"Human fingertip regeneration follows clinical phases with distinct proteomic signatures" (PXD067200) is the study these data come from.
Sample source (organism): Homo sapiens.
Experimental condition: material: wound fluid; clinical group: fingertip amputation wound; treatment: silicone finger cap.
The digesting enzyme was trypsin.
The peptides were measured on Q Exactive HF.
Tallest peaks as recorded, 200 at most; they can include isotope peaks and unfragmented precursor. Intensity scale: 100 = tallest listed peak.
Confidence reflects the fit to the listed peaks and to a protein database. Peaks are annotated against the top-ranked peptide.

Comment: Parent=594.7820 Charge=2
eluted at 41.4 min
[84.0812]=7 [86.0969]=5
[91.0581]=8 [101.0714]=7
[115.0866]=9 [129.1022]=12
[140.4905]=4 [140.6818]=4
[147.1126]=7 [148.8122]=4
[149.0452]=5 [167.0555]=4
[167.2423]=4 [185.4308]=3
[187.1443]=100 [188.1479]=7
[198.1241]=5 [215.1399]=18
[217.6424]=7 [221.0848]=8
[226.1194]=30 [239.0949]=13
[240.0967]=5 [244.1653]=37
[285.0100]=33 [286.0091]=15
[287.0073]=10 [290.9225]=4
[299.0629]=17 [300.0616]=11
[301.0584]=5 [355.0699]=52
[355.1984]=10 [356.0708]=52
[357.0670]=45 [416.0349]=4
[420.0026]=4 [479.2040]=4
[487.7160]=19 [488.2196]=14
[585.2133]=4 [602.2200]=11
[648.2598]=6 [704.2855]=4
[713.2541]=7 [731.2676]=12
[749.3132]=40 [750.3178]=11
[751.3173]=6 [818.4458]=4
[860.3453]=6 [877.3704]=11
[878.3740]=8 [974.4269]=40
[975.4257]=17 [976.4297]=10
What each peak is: 147.11 [y(1) +K], 244.17 [y(2) +P], 648.26 [y(5) +C[Carbamidomethyl]DE], 749.31 [y(6) +T], 877.37 [y(7) +Q], 974.43 [y(8) +P], 487.72 [y(8)^2], 215.14 [b(2) +TL], 129.10 [y(1)-H2O], 355.20 [y(3)-H2O], 860.35 [y(7)-NH3], 479.20 [y(8)-NH3^2], 187.14 [a(2)], 198.12 [internal-PQ-CO], 226.12 [internal-PQ], 602.22 [internal-PQTC[Carbamidomethyl]D], 731.27 [internal-PQTC[Carbamidomethyl]DE], 84.08 [imm(K-NH3)], 86.10 [imm(L/I)], 101.07 [imm(Q)], 188.15 [a(2)+i], 488.22 [y(8)^2+i], 750.32 [y(6)+i], 751.32 [y(6)+2i], 878.37 [y(7)+i], 975.43 [y(8)+i], 976.43 [y(8)+2i]
Suggested sequence: TLPQTC[Carbamidomethyl]DEPK - near certain
Elemental formula: C49H81N13O19S; Calculated mass: 1187.5492 Da; Precursor error: +0.2 ppm; Bonds covered: 6 of 9; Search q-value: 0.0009; Protein's organism: Homo sapiens; Specificity: one end was not made by the enzyme; Stretches of unproven order: T1-L2, C6-E8